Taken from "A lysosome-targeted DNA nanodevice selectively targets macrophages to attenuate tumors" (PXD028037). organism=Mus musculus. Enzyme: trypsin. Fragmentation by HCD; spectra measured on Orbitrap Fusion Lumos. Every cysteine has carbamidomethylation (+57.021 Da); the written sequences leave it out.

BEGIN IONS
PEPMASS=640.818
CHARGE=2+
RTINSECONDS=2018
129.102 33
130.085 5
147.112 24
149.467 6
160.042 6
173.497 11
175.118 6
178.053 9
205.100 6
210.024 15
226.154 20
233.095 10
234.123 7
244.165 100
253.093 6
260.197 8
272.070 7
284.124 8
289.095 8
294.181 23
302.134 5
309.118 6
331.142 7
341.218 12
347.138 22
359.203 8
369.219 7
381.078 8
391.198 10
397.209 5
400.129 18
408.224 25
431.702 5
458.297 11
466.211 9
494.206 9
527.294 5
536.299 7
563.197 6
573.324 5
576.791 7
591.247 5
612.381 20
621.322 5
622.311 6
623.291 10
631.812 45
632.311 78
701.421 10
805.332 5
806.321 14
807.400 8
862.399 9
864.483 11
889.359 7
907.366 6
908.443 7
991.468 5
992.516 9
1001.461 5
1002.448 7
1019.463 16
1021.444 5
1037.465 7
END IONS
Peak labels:
147.112 → y1 +K
244.165 → y2 +P
458.297 → y4 +TL
573.324 → y5 +D
701.421 → y6 +K
864.483 → y7 +Y
576.791 → y9²⁺ +CQ
289.095 → b2 +QC
1037.465 → b8
129.102 → y1-H2O
130.085 → y1-NH3
226.154 → y2-H2O
272.070 → b2-NH3
400.129 → b3-NH3
563.197 → b4-NH3
805.332 → b6-H2O
806.321 → b6-NH3
907.366 → b7-NH3
1019.463 → b8-H2O
631.812 → parent-H2O²⁺
632.311 → parent-NH3²⁺
Proposed peptide: QCQYKDTLPK
Confidence: very high
Mods: only the fixed ones
Calculated mass: 1279.6231 Da
Matched intensity: 54%
Source protein: Programmed cell death 6-interacting protein (Pdcd6ip, Q9WU78)
Location: 230-239
Organism: Mus musculus